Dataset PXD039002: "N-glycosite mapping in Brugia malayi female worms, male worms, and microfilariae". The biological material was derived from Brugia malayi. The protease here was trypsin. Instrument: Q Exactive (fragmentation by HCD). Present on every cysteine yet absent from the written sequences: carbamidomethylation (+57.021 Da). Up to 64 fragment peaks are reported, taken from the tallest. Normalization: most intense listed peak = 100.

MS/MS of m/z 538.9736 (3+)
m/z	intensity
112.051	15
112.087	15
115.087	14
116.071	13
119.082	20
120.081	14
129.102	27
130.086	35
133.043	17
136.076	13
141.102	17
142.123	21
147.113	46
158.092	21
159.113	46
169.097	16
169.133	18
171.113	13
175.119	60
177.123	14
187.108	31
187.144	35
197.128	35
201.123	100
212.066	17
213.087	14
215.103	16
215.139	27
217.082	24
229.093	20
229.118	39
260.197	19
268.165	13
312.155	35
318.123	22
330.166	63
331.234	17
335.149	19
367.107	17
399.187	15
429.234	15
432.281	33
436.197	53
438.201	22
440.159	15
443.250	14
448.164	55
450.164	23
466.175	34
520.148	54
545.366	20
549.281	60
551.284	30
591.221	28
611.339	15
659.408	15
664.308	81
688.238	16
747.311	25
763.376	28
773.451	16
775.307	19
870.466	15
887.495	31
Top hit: ITDLVSVNNNLTAIK
Confidence: very strong, 99%
Alternatives: n/a
Formula: C70H123N19O24
Calculated monoisotopic mass: 1613.8988 Da
Share of listed intensity explained: 29%
Bonds covered: 11 of 14
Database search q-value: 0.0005
Order not fixed by the main ion series: I1-T2, V5-V7
Peak labels:
112.051	15	?
112.087	15	?
115.087	14	?
116.071	13	?
119.082	20	?
120.081	14	?
129.102	27	y1-H2O
130.086	35	y1-NH3
133.043	17	?
136.076	13	?
141.102	17	?
142.123	21	?
147.113	46	y1
158.092	21	?
159.113	46	?
169.097	16	?
169.133	18	?
171.113	13	?
175.119	60	?
177.123	14	?
187.108	31	?
187.144	35	a2
197.128	35	b2-H2O
201.123	100	?
212.066	17	?
213.087	14	?
215.103	16	?
215.139	27	b2
217.082	24	?
229.093	20	?
229.118	39	?
260.197	19	y2
268.165	13	?
312.155	35	b3-H2O
318.123	22	?
330.166	63	b3
331.234	17	y3
335.149	19	?
367.107	17	?
399.187	15	?
429.234	15	int. TDLV
432.281	33	y4
436.197	53	?
438.201	22	?
440.159	15	?
443.250	14	b4
448.164	55	?
450.164	23	?
466.175	34	?
520.148	54	?
545.366	20	y5
549.281	60	?
551.284	30	?
591.221	28	?
611.339	15	b6-H2O
659.408	15	y6
664.308	81	?
688.238	16	?
747.311	25	?
763.376	28	?
773.451	16	y7
775.307	19	?
870.466	15	y8-NH3
887.495	31	y8